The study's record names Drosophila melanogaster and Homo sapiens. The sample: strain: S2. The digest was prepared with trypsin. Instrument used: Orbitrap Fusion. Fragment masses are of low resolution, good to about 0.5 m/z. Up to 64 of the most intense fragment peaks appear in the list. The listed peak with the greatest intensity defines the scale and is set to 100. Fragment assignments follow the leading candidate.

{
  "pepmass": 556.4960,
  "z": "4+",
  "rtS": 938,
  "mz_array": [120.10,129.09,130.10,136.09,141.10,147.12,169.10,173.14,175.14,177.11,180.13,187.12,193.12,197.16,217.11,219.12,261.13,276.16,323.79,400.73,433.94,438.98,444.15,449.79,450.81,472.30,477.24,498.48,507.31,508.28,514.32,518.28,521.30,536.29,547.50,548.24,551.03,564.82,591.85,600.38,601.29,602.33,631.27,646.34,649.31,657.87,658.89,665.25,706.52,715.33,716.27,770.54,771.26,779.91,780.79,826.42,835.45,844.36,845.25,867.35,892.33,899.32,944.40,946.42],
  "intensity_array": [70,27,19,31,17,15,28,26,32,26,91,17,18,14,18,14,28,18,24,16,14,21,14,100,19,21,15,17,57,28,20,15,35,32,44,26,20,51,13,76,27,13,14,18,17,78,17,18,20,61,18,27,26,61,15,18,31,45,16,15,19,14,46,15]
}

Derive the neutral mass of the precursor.
2221.955 Da, which is the difference m/z − 1.00728 multiplied by 4.

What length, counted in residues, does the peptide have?
19 residues long.

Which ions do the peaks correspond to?
175.14 (y1), 444.15 (y3), 646.34 (y5), 323.79 (y5++), 449.79 (y7++), 507.31 (y8++), 564.82 (y9++), 600.38 (y10++), 400.73 (y10+++), 657.87 (y11++), 715.33 (y12++), 779.91 (y13++), 844.36 (y14++), 946.42 (y16++), 261.13 (b2), 536.29 (b5), 665.25 (b6), 548.24 (b10++), 518.28 (b5-H2O), 120.10 (F immonium)

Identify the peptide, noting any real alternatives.
LM[Oxidation]AGFEEDDADDHDTTLRR, 99%

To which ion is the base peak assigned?
The peak at m/z 449.79 is y7++: the last 7 residues (HDTTLRR), charge 2+.

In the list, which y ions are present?
y1, y3, y5, y7, y8, y9, y10, y11, y12, y13, y14 and y16.

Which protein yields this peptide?
Golgi to ER traffic protein 4 homolog (CG9853, Q9VN19, Drosophila melanogaster), residues 313 to 331.